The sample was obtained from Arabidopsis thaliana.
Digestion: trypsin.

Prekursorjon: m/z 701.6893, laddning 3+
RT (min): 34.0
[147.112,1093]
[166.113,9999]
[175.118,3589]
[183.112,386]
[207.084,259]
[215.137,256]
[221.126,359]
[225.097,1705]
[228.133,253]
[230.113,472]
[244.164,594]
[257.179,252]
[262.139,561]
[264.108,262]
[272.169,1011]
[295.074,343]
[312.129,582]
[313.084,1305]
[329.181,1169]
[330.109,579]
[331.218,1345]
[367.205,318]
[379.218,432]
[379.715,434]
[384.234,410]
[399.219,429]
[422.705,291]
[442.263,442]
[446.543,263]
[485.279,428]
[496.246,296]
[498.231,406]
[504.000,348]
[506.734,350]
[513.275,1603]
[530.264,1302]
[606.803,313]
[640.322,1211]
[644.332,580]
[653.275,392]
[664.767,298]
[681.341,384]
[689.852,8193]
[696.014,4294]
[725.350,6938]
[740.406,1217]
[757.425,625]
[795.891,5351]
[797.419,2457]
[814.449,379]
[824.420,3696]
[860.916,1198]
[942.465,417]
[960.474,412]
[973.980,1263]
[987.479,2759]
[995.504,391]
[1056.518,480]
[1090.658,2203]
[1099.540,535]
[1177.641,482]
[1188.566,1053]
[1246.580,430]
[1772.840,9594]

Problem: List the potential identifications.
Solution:
1. LNREPDVYSNTGPITDRR (confidence 99%)

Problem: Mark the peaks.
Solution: 175.118: y1+, 331.218: y2+, 166.113: y2++, 757.425: y6+, 379.218: y6++, 814.449: y7+, 640.322: y11++, 689.852: y12++, 795.891: y14++, 228.133: b2+, 384.234: b3+, 513.275: b4+, 725.350: b6+, 824.420: b7+, 987.479: b8+, 1188.566: b10+, 1772.840: b16+, 530.264: y4-NH3+, 740.406: y6-NH3+, 797.419: y7-NH3+, 399.219: y7-NH3++, 1099.540: y10-NH3+, 681.341: y12-NH3++, 367.205: b3-NH3+, 496.246: b4-NH3+, 1056.518: b9-H2O+, 485.279: a4+, 696.014: precursor-NH3+++, 215.137: int(IT), 498.231: int(REPD)